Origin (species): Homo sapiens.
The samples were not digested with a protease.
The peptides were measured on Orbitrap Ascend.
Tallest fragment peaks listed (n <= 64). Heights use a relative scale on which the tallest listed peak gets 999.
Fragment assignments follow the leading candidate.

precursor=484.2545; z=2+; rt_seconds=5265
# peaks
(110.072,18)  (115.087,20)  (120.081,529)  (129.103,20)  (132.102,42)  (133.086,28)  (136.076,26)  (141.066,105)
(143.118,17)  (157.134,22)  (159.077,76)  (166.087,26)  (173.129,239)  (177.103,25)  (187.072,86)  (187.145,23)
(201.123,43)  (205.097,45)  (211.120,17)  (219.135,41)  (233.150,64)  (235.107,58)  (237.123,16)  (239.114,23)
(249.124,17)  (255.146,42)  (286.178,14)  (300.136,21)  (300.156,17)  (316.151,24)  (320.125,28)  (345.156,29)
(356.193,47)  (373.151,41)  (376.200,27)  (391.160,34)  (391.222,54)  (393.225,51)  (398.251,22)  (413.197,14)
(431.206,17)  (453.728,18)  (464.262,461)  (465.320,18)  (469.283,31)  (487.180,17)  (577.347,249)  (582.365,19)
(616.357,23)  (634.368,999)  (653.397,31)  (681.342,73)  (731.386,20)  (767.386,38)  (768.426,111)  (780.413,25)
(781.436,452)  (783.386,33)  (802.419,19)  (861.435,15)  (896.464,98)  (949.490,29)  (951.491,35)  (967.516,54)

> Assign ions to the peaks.
immonium F 120.081; a2 159.077; y1 166.087; internal-FG-CO 177.103; b2 187.072; internal-FG 205.097; y2 237.123; internal-DFG 320.125; b4-H2O 373.151; y3-NH3 376.200; b4 391.160; y7^2 391.222; y3 393.225; internal-GLAR 398.251; y4 464.262; y5 577.347; y6 634.368; b7 731.386; y7 781.436; b8 802.419; y8 896.464

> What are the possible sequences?
ADFGLARAF
How sure: secure, 99%

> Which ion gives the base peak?
Ion y6 is the peak at m/z 634.368: the last 6 residues (GLARAF), charge 1+.

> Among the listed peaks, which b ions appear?
b2, b4, b7 and b8.